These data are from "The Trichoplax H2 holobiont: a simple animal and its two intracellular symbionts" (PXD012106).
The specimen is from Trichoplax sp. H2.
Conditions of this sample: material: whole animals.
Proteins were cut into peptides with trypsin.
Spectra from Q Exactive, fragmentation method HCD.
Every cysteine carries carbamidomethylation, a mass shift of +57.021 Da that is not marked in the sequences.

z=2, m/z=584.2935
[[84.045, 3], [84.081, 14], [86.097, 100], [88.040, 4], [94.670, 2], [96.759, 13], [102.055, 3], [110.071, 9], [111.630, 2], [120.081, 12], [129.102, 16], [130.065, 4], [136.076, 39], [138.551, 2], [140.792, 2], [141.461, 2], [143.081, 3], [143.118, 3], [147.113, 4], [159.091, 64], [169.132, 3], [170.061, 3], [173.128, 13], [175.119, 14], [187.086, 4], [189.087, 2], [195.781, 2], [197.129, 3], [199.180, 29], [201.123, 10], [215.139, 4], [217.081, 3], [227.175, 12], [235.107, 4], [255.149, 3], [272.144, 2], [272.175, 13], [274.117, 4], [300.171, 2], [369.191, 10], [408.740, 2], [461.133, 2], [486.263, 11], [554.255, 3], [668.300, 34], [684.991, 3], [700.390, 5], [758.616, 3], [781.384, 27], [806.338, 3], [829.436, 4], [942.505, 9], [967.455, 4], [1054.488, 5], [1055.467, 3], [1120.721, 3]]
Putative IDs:
* ISWINSYER (prob. 99%)
Molecular formula: C53H78N14O16
Share of listed intensity explained: 62%
Backbone bonds with an ion: 6 of 8
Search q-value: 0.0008
Order not fixed by the main ion series: S6-E8
Marked peaks: immonium L/I 86.097 | immonium W 159.091 | immonium Y 136.076 | y5 668.300 | y6 781.384 | y1 175.119 | a2 173.128 | internal WI-CO 272.175 | b2 201.123 | b3-H2O 369.191 | y8 1054.488 | y7 967.455 | internal SW 274.117 | immonium E 102.055 | immonium E-H2O 84.045 | y4 554.255 | internal WI 300.171